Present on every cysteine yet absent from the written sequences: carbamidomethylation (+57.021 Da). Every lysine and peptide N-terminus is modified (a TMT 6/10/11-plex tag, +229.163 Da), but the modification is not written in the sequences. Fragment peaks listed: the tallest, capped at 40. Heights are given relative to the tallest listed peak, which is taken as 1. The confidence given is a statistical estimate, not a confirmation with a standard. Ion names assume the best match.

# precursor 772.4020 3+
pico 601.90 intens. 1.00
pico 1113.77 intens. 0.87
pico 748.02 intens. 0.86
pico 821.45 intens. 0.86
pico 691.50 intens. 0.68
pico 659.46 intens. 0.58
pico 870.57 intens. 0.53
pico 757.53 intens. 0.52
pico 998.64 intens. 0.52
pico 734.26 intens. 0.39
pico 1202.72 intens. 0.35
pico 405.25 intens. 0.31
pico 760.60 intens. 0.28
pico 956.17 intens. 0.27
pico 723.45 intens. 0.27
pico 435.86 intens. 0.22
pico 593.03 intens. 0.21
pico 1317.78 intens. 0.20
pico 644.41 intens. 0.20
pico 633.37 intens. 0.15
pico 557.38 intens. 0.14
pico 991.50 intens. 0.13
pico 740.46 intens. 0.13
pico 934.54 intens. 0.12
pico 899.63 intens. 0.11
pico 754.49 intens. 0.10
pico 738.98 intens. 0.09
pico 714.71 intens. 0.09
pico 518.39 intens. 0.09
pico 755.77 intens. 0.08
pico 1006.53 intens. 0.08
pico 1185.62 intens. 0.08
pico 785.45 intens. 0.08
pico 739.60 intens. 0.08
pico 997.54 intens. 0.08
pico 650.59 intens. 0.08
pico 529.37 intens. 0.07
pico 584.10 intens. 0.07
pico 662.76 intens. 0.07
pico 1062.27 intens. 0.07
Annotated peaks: y3 +TER = 405.25; y4 +I = 518.39; y5 +D = 633.37; y6 +T = 734.26; y7 +S = 821.45; y8 +L = 934.54; y9 +G = 991.50; y11 +PN = 1202.72; y11^2 = 601.90; y12 +D = 1317.78; y12^2 = 659.46; y13^2 +Q = 723.45; b3 +EAV = 529.37; b4 +D = 644.41; b5 +L = 757.53; b6 +L = 870.57; b6^2 = 435.86; b7 +Q = 998.64; b8 +D = 1113.77; b8^2 = 557.38; b10^2 +PN = 662.76; b11^2 +G = 691.50; b12^2 +L = 748.02; b15^2 +STD = 899.63; b16^2 +I = 956.17; b17^2 +T = 1006.53; y11-NH3 = 1185.62; y11-H2O^2 = 593.03; y12-H2O^2 = 650.59; b5-NH3 = 740.46; b12-H2O^2 = 738.98; b17-H2O^2 = 997.54; b18-H2O^2 = 1062.27
Best hit: EAVDLLQDPNGLSTDITER 0.99
Molecular formula: C95[13C]4H164N25[15N]O37 | Monoisotopic mass: 2314.1855 Da | Error: -0.6 ppm | Share of listed intensity explained: 93% | Species: Homo sapiens | Measured neutral mass: 2314.184 Da | Residues the ladder does not order: E1-V3, P9-N10, E18-R19

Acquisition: The material is from Homo sapiens. Recorded for this sample: run type: fraction series; strain: Jurkat; material: cells; health: T-cell acute lymphoblastic leukemia cell line; time: 4 hours; tmt channels: vehicle (DMSO) x3, ALV1 1 µM, ALV2 1 µM; fraction: 12. enzyme=trypsin. Run on Orbitrap Fusion Lumos, fragmented with CID. Fragment masses are of low resolution, good to about 0.5 m/z.